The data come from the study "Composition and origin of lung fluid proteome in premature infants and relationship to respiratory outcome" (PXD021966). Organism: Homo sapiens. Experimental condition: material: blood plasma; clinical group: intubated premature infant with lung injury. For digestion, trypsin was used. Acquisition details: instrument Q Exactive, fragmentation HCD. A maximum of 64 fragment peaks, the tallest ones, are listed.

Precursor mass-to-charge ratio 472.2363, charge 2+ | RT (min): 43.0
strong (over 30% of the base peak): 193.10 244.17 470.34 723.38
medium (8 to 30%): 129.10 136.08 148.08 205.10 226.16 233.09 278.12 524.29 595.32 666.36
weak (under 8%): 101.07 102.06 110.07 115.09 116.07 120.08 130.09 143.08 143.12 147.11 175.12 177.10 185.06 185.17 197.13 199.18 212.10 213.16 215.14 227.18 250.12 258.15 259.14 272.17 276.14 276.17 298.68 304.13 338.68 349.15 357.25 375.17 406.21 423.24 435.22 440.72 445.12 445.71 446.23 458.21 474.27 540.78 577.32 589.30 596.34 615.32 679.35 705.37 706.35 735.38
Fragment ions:
int AA-CO	115.09
imm. F	120.08
imm. Y	136.08
int AA	143.08
y1+	175.12
a1+	193.10
a2+	250.12
y2-NH3+	259.14
y2+	276.17
b2+	278.12
b3+	349.15
y3-NH3+	406.21
y3+	423.24
y4+	524.29
y5+	595.32
y6+	666.36
y7-H2O+	705.37
y7-NH3+	706.35
y7+	723.38
Sequences that fit:
* [Carbamidomethyl]-YGAATFTR - 85%
Modified residues: carbamidomethylation on the N-terminus
Chemical formula: C42H62N12O13
Matched intensity: 44%
Measured neutral mass: 942.458 Da
Order not fixed by the main ion series: none